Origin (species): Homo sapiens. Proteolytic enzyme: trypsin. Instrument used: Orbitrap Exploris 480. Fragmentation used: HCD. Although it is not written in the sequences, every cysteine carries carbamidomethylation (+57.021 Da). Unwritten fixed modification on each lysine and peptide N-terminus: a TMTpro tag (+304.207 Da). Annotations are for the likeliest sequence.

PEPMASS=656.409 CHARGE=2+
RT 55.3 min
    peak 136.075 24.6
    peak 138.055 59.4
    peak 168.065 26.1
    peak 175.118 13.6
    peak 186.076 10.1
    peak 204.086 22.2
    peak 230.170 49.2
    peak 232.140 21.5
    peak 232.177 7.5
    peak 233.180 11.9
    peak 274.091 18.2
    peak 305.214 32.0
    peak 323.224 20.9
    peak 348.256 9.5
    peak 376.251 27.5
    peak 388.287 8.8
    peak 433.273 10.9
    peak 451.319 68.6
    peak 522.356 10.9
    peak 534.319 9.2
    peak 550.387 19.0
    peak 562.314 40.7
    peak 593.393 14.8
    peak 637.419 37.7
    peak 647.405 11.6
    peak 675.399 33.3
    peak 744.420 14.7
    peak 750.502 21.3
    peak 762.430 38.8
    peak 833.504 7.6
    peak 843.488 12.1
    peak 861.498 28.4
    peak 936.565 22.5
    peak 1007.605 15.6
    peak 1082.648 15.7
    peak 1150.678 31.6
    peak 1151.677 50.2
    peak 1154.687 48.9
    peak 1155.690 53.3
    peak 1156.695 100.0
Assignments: y1 (451.32) | y2 (550.39) | y3 (637.42) | y4 (750.50) | y6 (936.57) | b1 (376.25) | b2 (433.27) | b3 (562.31) | b4 (675.40) | b5 (762.43) | b6 (861.50) | b5-H2O (744.42) | b6-H2O (843.49) | a1 (348.26) | a3 (534.32) | a6 (833.50) | parent-H2O++ (647.41) | tag ion (305.21)
Candidate: AGQ[Deamidated]LSVK
Assignment confidence: 0.99
PTMs: deamidation on Q3; Calculated monoisotopic mass: 1310.8055 Da; Share of listed intensity explained: 41%; Cleavages seen: 6 of 6; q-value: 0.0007; Source protein: Complement component C8 gamma chain (C8G, P07360); Protein positions: 143-149; Neutral mass: 1310.803 Da